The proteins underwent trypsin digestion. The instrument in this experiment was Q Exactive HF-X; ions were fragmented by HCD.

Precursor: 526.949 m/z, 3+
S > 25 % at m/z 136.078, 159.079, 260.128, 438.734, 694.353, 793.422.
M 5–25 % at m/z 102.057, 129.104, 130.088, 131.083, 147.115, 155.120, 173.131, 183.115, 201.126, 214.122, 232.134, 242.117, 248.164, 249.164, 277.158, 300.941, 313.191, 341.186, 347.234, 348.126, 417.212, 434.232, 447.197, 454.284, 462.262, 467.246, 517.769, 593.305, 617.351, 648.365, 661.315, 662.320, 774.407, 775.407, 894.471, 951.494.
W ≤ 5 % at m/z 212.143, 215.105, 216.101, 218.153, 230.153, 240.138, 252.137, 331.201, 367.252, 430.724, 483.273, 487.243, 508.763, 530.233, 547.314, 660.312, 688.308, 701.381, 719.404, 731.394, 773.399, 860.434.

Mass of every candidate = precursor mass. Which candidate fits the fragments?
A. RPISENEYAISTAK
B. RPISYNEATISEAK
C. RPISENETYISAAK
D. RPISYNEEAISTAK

The answer is B, RPISYNEATISEAK.

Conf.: 99%
Fragment assignments:
| m/z | ion |
|---|---|
| 147.115 | y1+ |
| 218.153 | y2+ |
| 434.232 | y4+ |
| 547.314 | y5+ |
| 648.365 | y6+ |
| 719.404 | y7+ |
| 367.252 | b3+ |
| 454.284 | b4+ |
| 617.351 | b5+ |
| 731.394 | b6+ |
| 860.434 | b7+ |
| 430.724 | b7++ |
| 129.104 | y1-H2O+ |
| 130.088 | y1-NH3+ |
| 201.126 | y2-NH3+ |
| 102.057 | immonium E |
| 136.078 | immonium Y |
Apparently also in the isolation window: TGTVTMDVTK, 2+, precursor 526.78. Ions: b2+ 159.079, y2+ 248.164, b3+ 260.128, y3+ 347.234, y4+ 462.262, y5+ 593.305, y6+ 694.353, y7+ 793.422, y8+ 894.471, y9+ 951.494